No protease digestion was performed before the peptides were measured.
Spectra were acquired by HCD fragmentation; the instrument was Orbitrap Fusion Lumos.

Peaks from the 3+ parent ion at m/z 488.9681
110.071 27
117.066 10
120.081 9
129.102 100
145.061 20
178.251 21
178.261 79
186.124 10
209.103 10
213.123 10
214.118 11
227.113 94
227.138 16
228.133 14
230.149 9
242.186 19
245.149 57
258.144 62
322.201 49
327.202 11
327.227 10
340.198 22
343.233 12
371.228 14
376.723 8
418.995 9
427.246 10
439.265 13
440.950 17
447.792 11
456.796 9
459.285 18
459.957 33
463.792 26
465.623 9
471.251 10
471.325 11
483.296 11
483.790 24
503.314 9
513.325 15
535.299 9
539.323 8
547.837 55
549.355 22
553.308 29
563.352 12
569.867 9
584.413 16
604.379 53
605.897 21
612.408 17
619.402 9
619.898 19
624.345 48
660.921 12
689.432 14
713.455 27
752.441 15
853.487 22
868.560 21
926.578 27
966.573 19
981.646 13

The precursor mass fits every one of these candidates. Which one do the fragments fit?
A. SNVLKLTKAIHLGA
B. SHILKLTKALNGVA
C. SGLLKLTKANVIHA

C, namely SGLLKLTKANVIHA.

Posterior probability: 99%
Ions assigned: 227.113 = y2, 258.144 = b3, 547.837 = y10^2, 604.379 = y11^2, 624.345 = y6, 459.957 = y13^3, 553.308 = y5, 713.455 = b7, 110.071 = imm H, 483.790 = y9^2, 853.487 = y8, 340.198 = y3, 145.061 = b2, 242.186 = int LK, 619.898 = b12^2, 966.573 = y9, 440.950 = y12^3, 612.408 = b6, 584.413 = a6, 752.441 = y7, 371.228 = b4, 689.432 = y13^2, 439.265 = y4, 660.921 = y12^2, 563.352 = b11^2, 343.233 = a4, 447.792 = b9-H2O^2, 471.325 = int KLTK, 327.202 = int NVI, 483.296 = precursor-NH3^3, 214.118 = int NV, 117.066 = a2, 427.246 = y8^2, 186.124 = int NV-CO, 209.103 = y2-H2O, 230.149 = a3, 456.796 = b9^2, 539.323 = y10-NH3^2, 376.723 = y7^2